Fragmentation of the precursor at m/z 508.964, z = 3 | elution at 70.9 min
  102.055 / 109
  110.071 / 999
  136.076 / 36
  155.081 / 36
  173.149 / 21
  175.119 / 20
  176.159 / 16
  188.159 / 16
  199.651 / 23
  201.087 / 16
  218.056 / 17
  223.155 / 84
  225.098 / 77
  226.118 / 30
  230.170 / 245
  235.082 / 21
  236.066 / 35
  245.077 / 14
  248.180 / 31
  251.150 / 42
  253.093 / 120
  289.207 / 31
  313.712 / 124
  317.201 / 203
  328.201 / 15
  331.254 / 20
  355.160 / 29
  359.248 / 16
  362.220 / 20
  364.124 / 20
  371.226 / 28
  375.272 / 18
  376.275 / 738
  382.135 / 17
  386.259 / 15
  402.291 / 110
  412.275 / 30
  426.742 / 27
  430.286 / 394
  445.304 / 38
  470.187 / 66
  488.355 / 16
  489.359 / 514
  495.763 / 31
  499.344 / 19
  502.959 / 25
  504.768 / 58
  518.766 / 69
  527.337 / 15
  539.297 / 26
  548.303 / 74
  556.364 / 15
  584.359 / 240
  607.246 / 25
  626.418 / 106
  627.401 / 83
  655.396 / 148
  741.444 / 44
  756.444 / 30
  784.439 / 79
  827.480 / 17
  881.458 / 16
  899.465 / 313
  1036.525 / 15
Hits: {"[+229.1629]-SLPGAEDHIK[+229.1629]": "very high"}
Formula: C62[13C]8H115N15[15N]2O20
Share of listed intensity explained: 92%
Backbone bonds with an ion: 9 of 9
Source protein: Cartilage-associated protein (Crtap, Q9CYD3)
Neutral mass: 1523.870 Da
Matched peaks:
102.055 → imm. E
110.071 → imm. H
155.081 → internal PG
201.087 → internal AE
223.155 → internal HI-28
225.098 → internal DH-28
226.118 → internal PGA
230.170 → cleaved tag
245.077 → internal ED
251.150 → internal HI
253.093 → internal DH
289.207 → a1
313.712 → y3^2
317.201 → b1
355.160 → internal PGAE
359.248 → y1-17
362.220 → y4-18^2
364.124 → internal EDH-18
371.226 → y4^2
376.275 → y1
382.135 → internal EDH
402.291 → a2
412.275 → b2-18
426.742 → y5-18^2
430.286 → b2
470.187 → internal PGAED
489.359 → y2
499.344 → a3
502.959 → precursor-18^3
518.766 → b8^2
527.337 → b3
539.297 → y8-18^2
548.303 → y8^2
556.364 → a4
584.359 → b4
607.246 → internal PGAEDH
626.418 → y3
627.401 → a5
655.396 → b5
741.444 → y4
756.444 → a6
784.439 → b6
881.458 → b7-18
899.465 → b7
1036.525 → b8

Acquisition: The material is from Mus musculus. Peptides were produced with trypsin as the protease. Fragmentation by HCD; spectra measured on Q Exactive.